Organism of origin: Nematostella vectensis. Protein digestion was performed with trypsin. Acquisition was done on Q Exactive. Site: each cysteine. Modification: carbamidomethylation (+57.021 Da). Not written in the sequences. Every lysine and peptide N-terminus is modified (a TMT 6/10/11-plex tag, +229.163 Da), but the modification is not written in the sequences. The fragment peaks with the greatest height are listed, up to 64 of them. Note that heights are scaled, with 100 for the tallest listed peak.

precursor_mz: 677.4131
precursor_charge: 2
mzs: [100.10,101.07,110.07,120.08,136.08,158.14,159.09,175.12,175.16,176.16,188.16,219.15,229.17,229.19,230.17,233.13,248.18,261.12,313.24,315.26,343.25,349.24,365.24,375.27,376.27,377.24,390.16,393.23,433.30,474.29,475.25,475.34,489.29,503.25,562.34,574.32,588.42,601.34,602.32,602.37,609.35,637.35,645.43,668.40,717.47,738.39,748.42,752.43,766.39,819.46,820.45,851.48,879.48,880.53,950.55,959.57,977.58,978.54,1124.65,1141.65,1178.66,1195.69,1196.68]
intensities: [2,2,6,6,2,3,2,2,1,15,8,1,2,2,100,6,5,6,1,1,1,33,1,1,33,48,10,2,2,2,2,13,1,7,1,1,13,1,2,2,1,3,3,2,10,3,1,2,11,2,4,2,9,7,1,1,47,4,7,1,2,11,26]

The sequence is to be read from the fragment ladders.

The neutral mass of the precursor (m/z 677.4131, 2+) is 1352.812 Da.

From a start of water plus a proton (19.018), the y ions read from the C-terminal end:
y1 376.27: +357.25 = K(+229.16)
y2 475.34: +99.07 = V
y3 588.42: +113.08 = L/I
y4 717.47: +129.05 = E
y5 880.53: +163.06 = Y
y6 977.58: +97.05 = P
From the final y ion to the full peptide (MH+): 376.24 = F with the terminal +229.16

With a proton (1.007) as the starting point, the b ladder from the N-terminus reads:
b1 377.24: +376.23 = F with the terminal +229.16
b2 474.29: +97.05 = P
b3 637.35: +163.06 = Y
b4 766.39: +129.04 = E
b5 879.48: +113.09 = L/I
b6 978.54: +99.06 = V
The whole peptide (MH+ - H2O) lies 357.27 above the last b ion, matching K(+229.16)

So the match is FPYELVK, and its mass works out to 1352.811 Da. The ladders do not distinguish L from I.

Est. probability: 0.99
Fragment annotation:
120.08 → immonium F
136.08 → immonium Y
230.17 → tag ion
233.13 → int. PY-CO
261.12 → int. PY
349.24 → a1
376.27 → y1
377.24 → b1
390.16 → int. PYE
474.29 → b2
475.34 → y2
489.29 → y6^2
503.25 → int. PYEL
588.42 → y3
602.32 → int. PYELV
609.35 → a3
637.35 → b3
668.40 → parent-H2O^2
717.47 → y4
738.39 → a4
766.39 → b4
851.48 → a5
879.48 → b5
880.53 → y5
950.55 → a6
959.57 → y6-H2O
977.58 → y6
978.54 → b6